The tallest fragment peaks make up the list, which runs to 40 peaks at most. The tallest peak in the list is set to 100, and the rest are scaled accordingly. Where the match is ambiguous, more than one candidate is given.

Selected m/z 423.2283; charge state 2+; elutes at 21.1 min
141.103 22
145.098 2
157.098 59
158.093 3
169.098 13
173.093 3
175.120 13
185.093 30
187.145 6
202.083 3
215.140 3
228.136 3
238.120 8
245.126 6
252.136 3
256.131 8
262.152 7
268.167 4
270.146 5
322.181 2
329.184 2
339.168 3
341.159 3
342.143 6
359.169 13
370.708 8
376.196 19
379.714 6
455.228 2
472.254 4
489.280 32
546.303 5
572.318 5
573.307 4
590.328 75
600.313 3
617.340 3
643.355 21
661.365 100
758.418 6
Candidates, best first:
- SPATNTVR - high, 99%
Monoisotopic mass: 844.4403 Da | Mass error: +2.1 ppm | Bonds covered: 5 of 7 | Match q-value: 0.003 | Residues whose order the peaks leave open: N5-V7
Fragment ions: 141.103: int PA-CO, 145.098: int AT-CO, 157.098: a2, 158.093: y1-NH3, 169.098: int PA, 173.093: int AT, 175.120: y1, 185.093: b2, 228.136: a3, 238.120: b3-H2O, 252.136: int PAT-H2O, 256.131: b3, 270.146: int PAT, 322.181: y6-H2O 2+, 339.168: b4-H2O, 370.708: y7-H2O 2+, 379.714: y7 2+, 472.254: y4-NH3, 489.280: y4, 572.318: y5-H2O, 573.307: y5-NH3, 590.328: y5, 643.355: y6-H2O, 661.365: y6, 758.418: y7

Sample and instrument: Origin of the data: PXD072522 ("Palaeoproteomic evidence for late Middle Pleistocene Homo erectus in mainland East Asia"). enzyme=trypsin. Acquired with HCD fragmentation.